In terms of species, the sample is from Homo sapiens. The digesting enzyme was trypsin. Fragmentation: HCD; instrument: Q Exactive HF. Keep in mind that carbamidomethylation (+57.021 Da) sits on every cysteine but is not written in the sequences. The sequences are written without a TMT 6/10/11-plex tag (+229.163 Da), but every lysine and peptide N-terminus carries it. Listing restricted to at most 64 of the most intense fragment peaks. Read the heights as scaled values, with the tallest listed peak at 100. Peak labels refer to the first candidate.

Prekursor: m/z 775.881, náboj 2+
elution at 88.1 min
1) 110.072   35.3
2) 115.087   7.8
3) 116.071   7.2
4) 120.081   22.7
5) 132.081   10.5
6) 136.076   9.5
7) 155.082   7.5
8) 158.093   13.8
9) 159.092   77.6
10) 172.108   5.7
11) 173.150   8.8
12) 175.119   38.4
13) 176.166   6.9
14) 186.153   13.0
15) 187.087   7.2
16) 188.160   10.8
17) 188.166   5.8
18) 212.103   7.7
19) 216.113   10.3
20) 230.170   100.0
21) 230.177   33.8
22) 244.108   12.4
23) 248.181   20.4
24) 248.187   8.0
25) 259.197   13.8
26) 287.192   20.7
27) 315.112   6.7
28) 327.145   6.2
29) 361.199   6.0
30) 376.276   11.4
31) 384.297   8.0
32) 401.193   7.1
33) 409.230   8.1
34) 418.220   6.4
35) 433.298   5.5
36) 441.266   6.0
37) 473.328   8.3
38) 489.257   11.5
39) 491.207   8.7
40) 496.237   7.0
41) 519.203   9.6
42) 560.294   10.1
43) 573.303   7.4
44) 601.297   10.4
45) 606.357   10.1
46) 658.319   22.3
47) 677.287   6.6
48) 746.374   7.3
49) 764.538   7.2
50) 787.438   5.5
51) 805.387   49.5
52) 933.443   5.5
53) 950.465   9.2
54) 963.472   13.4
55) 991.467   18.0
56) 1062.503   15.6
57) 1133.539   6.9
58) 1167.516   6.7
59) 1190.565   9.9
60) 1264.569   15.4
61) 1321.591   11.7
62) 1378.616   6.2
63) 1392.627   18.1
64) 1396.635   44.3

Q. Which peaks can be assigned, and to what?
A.
| m/z | ion |
|---|---|
| 175.119 | y1 +R |
| 361.199 | y2 +W |
| 418.220 | y3 +G |
| 489.257 | y4 +A |
| 560.294 | y5 +A |
| 746.374 | y6 +W |
| 950.465 | y8 +GF |
| 1167.516 | y10 +GC |
| 1264.569 | y11 +P |
| 287.192 | b1 +G |
| 441.266 | b3 +PG |
| 601.297 | b4 +C |
| 658.319 | b5 +G |
| 805.387 | b6 +F |
| 991.467 | b7 +W |
| 1062.503 | b8 +A |
| 1133.539 | b9 +A |
| 1190.565 | b10 +G |
| 158.093 | y1-NH3 |
| 401.193 | y3-NH3 |
| 933.443 | y8-NH3 |
| 259.197 | a1 |
| 573.303 | a4 |
| 963.472 | a7 |
| 155.082 | internal PG |
| 216.113 | internal GW-CO |
| 244.108 | internal GW |
| 315.112 | internal PGC |
| 519.203 | internal PGCGF |
| 120.081 | imm(F) |
| 159.092 | imm(W) |
| 230.170 | cleaved tag |

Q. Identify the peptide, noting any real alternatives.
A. GPGCGFWAAGWR (0.99)

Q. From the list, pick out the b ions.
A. b1, b3, b4, b5, b6, b7, b8, b9 and b10.